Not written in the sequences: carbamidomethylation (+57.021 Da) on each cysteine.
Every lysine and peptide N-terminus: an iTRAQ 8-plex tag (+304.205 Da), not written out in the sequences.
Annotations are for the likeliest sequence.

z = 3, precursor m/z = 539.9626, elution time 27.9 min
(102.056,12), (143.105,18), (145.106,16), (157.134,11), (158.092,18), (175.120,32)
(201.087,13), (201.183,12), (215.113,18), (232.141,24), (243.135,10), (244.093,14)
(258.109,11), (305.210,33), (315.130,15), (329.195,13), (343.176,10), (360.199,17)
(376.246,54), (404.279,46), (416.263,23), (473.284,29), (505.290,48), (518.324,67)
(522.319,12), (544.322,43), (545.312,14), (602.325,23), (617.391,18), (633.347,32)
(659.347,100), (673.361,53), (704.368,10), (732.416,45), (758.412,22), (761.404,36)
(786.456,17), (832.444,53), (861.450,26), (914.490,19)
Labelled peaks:
175.120 → y1 +R
232.141 → y2 +G
360.199 → y3 +Q
473.284 → y4 +L
544.322 → y5 +A
673.361 → y6 +E
786.456 → y7 +L
914.490 → y9 +GA
376.246 → b1 +A
505.290 → b2 +E
633.347 → b3 +Q
761.404 → b5 +AG
832.444 → b6 +A
158.092 → y1-NH3
215.113 → y2-NH3
343.176 → y3-NH3
201.087 → int(EA)
243.135 → int(LE)
258.109 → int(EQ)
102.056 → imm E
305.210 → whole tag
Suggested sequence: AEQAGALEALQGR
Certainty: 99%
Molecular formula: C61[13C]7H116N21[15N]O23
Monoisotopic mass: 1616.8789 Da
Mass error: -8.0 ppm
Share of listed intensity explained: 54%
Bonds covered: 12 of 12
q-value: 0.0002
Taxon: Felis catus
Order not fixed by the main ion series: none

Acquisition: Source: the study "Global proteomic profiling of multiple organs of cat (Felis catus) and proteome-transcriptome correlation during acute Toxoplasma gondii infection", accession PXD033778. Organism(s): Felis catus. Recorded for this sample: time: 7 days post-infection. The digesting enzyme was trypsin. Instrument: TripleTOF 5600.